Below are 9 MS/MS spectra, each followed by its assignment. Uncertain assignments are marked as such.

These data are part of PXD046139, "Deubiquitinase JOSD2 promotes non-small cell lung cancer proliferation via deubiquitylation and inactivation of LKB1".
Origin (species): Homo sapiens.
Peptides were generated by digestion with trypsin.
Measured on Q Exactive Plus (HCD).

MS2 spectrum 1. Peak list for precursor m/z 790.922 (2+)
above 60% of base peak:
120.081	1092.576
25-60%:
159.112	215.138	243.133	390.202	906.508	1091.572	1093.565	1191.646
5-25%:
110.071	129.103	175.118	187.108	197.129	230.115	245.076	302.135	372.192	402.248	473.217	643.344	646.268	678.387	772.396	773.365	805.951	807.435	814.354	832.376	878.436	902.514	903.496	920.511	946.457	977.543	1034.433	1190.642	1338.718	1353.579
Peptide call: ELFVN[Deamidated]ADLYIVAGR
Chance of being right: 99%
Ions assigned: y1 (175.118) | y4 (402.248) | y6 (678.387) | y8 (906.508) | y9 (977.543) | y10 (1092.576) | y11 (1191.646) | y12 (1338.718) | b2 (243.133) | b3 (390.202) | b3-H2O (372.192) | a2 (215.138) | Imm-F (120.081)

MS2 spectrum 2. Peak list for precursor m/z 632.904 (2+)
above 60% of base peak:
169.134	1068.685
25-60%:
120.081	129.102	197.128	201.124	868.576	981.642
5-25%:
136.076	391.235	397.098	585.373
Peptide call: PVSLGLLSLPLR
Chance of being right: 90%
Ions assigned: y5 (585.373) | y8 (868.576) | y9 (981.642) | y10 (1068.685) | b2 (197.128) | a2 (169.134) | int SL (201.124)

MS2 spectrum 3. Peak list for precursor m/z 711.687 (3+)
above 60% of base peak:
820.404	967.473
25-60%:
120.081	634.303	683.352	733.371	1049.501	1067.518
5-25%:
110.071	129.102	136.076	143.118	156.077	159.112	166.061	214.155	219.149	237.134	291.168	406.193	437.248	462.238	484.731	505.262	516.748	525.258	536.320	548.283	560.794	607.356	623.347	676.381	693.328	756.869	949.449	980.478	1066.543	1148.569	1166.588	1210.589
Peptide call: VHTVVASNN[Deamidated]GSVFSVEVDGSK
Chance of being right: 90%
Other candidates: VHTVVASN[Deamidated]NGSVFSVEVDGSK (prob. 10%)
Too few site-determining ions to place the modification firmly.
Ions assigned for the first candidate: y3 (291.168) | y4 (406.193) | y5 (505.262) | y6 (634.303) | y7 (733.371) | y8 (820.404) | y9 (967.473) | y10 (1066.543) | y12 (1210.589) | b2 (237.134) | b4 (437.248) | b5 (536.320) | b6 (607.356) | b9²⁺ (462.238) | b10 (980.478) | b11 (1067.518) | b12 (1166.588) | y1-H2O (129.102) | b7-H2O (676.381) | b11-H2O (1049.501) | b11-H2O²⁺ (525.258) | b12-H2O (1148.569) | Imm-H (110.071) | Imm-F (120.081)

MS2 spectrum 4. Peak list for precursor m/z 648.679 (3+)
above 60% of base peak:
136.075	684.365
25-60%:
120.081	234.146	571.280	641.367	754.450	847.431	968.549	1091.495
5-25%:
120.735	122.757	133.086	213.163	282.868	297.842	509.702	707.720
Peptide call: [Carbamidomethyl]-DRLEIYEDVLFFLSK
Chance of being right: 25%
Other candidates: DRLE[Carbamidomethyl]IYEDVLFFLSK (prob. 10%); D[Carbamidomethyl]RLEIYEDVLFFLSK (prob. 5%); something unlisted (prob. 60%)
Too few site-determining ions to place the modification firmly.
Ions assigned for the first candidate: y2 (234.146) | y5 (641.367) | y6 (754.450) | y8 (968.549) | b4 (571.280) | b5 (684.365) | b6 (847.431) | b8 (1091.495) | Imm-F (120.081) | Imm-Y (136.075)

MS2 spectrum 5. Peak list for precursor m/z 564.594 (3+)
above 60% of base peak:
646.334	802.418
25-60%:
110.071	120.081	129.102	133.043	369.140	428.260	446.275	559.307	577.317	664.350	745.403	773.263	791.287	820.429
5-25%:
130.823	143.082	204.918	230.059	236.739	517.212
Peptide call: none found

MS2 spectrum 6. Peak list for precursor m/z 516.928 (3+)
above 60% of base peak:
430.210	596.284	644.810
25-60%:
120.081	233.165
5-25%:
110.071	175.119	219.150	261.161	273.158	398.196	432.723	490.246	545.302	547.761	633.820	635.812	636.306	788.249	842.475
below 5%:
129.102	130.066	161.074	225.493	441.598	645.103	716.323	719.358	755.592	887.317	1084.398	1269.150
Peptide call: LFPPDDSPLPVSSR + a sodium ion in place of a proton (+21.982 Da) (site open)
Chance of being right: 90%
Ions assigned: y1 (175.119) | y5 (545.302) | y5²⁺ (273.158) | y8 (842.475) | y9²⁺ (490.246) | y10²⁺ (547.761) | y11²⁺ (596.284) | y12²⁺ (644.810) | y12³⁺ (430.210) | b2 (261.161) | y12-H2O²⁺ (635.812) | y12-NH3²⁺ (636.306) | a2 (233.165) | Imm-F (120.081)

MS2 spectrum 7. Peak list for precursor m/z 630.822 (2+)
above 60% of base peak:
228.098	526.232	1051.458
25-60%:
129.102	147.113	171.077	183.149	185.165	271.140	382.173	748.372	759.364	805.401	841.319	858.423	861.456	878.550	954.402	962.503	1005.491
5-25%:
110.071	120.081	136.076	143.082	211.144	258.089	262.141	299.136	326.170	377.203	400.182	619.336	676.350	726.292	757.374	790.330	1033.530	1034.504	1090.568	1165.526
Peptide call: [Delta:H(2)C(2)]-SGGATIEELTEK
Chance of being right: 80%
Other candidates: something unlisted (prob. 20%)
Ions assigned: y1 (147.113) | y3 (377.203) | y6 (748.372) | y7 (861.456) | y8 (962.503) | y10 (1090.568) | b2 (171.077) | b3 (228.098) | b4 (299.136) | b5 (400.182) | y1-H2O (129.102) | b5-H2O (382.173) | a2 (143.082) | a4 (271.140)

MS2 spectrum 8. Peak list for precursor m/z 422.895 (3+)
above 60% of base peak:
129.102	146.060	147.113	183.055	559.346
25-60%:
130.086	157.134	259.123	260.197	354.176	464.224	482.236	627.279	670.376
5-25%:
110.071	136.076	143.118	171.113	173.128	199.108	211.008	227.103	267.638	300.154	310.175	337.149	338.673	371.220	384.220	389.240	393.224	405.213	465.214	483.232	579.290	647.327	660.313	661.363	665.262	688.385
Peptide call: [Glu->pyro-Glu]-ENKQPEGLELK
Chance of being right: 70%
Other candidates: something unlisted (prob. 30%)
Ions assigned: y1 (147.113) | y2 (260.197) | y3 (389.240) | y5 (559.346) | y6 (688.385) | y7²⁺ (393.224) | b3 (354.176) | b4 (482.236) | b5 (579.290) | y1-H2O (129.102) | y1-NH3 (130.086) | y6-H2O (670.376) | y7-H2O²⁺ (384.220) | b3-NH3 (337.149) | b4-H2O (464.224) | b4-NH3 (465.214) | int GL-CO (143.118) | int GL (171.113) | int PE-CO (199.108) | int PE (227.103) | int EGL (300.154)

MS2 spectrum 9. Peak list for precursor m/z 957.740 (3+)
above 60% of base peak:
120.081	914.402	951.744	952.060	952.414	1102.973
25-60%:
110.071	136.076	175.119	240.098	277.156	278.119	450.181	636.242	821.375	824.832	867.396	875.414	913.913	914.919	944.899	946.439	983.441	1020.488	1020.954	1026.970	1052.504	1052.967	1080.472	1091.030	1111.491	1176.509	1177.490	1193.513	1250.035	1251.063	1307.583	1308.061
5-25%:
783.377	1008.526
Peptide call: EQDFFFELDAMDHLQSFIADC[Carbamidomethyl]DR with a sodium ion in place of a proton (+21.982 Da) (unlocalised)
Chance of being right: 40%
Other candidates: something unlisted (prob. 60%)
Ions assigned: y1 (175.119) | y3 (450.181) | y5 (636.242) | y9 (1111.491) | y18²⁺ (1102.973) | y19²⁺ (1176.509) | y20²⁺ (1250.035) | b15²⁺ (944.899) | b2-H2O (240.098) | precursor-H2O³⁺ (951.744) | precursor-NH3³⁺ (952.060) | Imm-H (110.071) | Imm-F (120.081)